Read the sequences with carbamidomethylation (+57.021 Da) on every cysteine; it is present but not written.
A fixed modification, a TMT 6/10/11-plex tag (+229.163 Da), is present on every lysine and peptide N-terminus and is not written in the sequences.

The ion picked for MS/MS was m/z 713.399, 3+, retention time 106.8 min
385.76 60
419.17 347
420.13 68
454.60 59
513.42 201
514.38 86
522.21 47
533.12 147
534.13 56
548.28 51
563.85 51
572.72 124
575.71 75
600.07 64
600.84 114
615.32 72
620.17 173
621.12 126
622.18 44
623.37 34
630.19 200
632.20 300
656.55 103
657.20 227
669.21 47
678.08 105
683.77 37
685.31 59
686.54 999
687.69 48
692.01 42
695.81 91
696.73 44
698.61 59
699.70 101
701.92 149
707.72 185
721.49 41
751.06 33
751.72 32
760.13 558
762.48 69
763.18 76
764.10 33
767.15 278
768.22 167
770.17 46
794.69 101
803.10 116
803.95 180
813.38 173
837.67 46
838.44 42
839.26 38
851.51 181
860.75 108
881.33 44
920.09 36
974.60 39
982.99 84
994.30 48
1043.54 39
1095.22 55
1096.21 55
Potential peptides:
1. LVNTLSSVTNLFSNPFR 0.99
Modifications: only the fixed ones | Matched intensity: 61% | Source protein: 85/88 kDa calcium-independent phospholipase A2 (Pla2g6, P97819)
Peak labels: 419.17 is y3, 533.12 is y4, 620.17 is y5, 767.15 is y6, 994.30 is y8, 548.28 is y9^2, 657.20 is b4, 1043.54 is b8, 522.21 is b8^2, 572.72 is b9^2, 630.19 is b10^2, 686.54 is b11^2, 760.13 is b12^2, 803.95 is b13^2, 860.75 is b14^2, 982.99 is b16^2, 632.20 is y11-H2O^2, 513.42 is b8-H2O^2, 851.51 is b14-H2O^2, 420.13 is y3 iso1, 534.13 is y4 iso1, 768.22 is y6 iso1

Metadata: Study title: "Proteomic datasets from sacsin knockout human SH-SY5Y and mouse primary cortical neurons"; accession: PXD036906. The sample derives from Mus musculus. Proteolysis: trypsin. The fragmentation method was CID. Expect fragment mass errors of up to 0.5 m/z.